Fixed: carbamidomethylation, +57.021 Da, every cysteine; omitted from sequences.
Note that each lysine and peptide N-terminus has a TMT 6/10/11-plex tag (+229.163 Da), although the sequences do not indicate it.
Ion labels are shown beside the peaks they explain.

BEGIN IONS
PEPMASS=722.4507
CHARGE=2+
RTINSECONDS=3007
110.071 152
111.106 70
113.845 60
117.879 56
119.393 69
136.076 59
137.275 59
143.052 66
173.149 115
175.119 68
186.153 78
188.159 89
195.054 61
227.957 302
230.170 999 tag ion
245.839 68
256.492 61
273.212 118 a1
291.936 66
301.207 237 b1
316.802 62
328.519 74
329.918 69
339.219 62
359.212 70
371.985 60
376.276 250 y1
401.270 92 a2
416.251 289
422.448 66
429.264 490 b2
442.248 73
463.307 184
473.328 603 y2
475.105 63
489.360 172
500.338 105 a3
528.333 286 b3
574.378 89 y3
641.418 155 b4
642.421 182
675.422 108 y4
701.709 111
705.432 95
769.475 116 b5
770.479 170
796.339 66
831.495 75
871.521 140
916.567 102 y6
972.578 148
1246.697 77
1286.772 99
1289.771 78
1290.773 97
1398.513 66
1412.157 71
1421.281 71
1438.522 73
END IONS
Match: AQVLQTTPK
Match confidence: firm, 99%
Matched intensity: 46%
Cleavages seen: 8 of 8
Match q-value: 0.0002
Protein match: Serine/threonine-protein kinase Tao (Tao, Q0KHQ5)
Position in protein: 853-861
Organism: Drosophila melanogaster
Precursor neutral mass: 1442.887 Da
Order taken from the database: none

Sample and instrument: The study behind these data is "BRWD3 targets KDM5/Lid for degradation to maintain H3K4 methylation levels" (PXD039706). Sampled organism(s): Drosophila melanogaster. Conditions of this sample: material: embryos; time: 18-24 h after egg laying; extract: anti-HA immunoprecipitation; mixed conditions: BRWD3-HA IP and Oregon-R control IP, 3 replicates each. Peptides were generated by digestion with trypsin. Instrument and fragmentation method: Orbitrap Fusion, HCD.